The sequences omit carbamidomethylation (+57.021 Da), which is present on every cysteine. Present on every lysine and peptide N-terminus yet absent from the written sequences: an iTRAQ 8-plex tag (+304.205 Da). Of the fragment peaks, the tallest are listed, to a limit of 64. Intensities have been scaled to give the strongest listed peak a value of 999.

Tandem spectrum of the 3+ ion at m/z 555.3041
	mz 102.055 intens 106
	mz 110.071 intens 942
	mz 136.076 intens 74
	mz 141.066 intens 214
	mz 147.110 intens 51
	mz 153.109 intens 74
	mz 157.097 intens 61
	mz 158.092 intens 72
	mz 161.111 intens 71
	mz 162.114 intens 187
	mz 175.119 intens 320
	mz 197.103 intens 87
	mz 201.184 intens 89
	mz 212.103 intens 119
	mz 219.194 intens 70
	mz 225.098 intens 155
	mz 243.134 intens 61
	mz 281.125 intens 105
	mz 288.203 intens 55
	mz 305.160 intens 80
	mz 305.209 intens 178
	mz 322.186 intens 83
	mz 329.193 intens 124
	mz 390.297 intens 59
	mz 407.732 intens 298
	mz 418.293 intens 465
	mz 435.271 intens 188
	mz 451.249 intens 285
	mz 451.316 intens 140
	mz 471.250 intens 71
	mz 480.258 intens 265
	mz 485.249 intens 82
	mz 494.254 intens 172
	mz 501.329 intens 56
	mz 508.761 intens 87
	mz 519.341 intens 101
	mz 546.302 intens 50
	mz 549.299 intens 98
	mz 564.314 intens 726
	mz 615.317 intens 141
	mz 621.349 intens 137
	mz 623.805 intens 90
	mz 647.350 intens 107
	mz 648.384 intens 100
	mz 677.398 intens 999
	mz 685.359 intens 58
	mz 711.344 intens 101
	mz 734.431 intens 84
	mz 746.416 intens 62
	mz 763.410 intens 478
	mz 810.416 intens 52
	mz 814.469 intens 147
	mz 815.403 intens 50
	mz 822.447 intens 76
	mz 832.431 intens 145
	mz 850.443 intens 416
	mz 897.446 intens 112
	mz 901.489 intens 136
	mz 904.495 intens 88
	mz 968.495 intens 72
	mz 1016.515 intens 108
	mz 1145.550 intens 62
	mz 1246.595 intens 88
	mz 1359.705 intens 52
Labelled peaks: 102.055 -> imm(E), 110.071 -> imm(H), 158.092 -> y1-17, 175.119 -> y1, 197.103 -> int(SH-28), 225.098 -> int(SH), 243.134 -> int(LE), 305.160 -> y2-17, 305.209 -> cleaved tag, 322.186 -> y2, 390.297 -> a1, 407.732 -> y6(2+), 418.293 -> b1, 435.271 -> y3, 451.249 -> y7(2+), 485.249 -> b6-18(2+), 494.254 -> b6(2+), 501.329 -> b2-18, 508.761 -> y8(2+), 519.341 -> b2, 546.302 -> y4-18, 549.299 -> p-18(3+), 564.314 -> y4, 615.317 -> b8(2+), 623.805 -> y10(2+), 648.384 -> b3, 677.398 -> y5, 763.410 -> b4, 822.447 -> a5, 832.431 -> b5-18, 850.443 -> b5, 901.489 -> y7, 1016.515 -> y8, 1145.550 -> y9, 1246.595 -> y10
Suggested sequence: ITEDSHLELFR
Confidence in the match: high, 99%
Modifications: only the fixed ones; Formula: C67[13C]7H118N19[15N]O23; Monoisotopic mass: 1662.8884 Da; Mass error: +1.2 ppm; Share of listed intensity explained: 72%; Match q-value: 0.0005; Source protein: Nuclear pore complex protein Nup160 (PHATRDRAFT_49307, B7GA60); Protein positions: 1221-1231; Neutral mass: 1662.890 Da; Order not fixed by the main ion series: none

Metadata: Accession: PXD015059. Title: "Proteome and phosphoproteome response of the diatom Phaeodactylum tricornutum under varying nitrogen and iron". Biological source: Phaeodactylum tricornutum. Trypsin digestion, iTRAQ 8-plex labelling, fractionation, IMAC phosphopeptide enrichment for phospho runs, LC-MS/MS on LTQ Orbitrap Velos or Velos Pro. Recorded for this sample: material: cells. Digest: trypsin. Data acquired on LTQ Orbitrap Velos.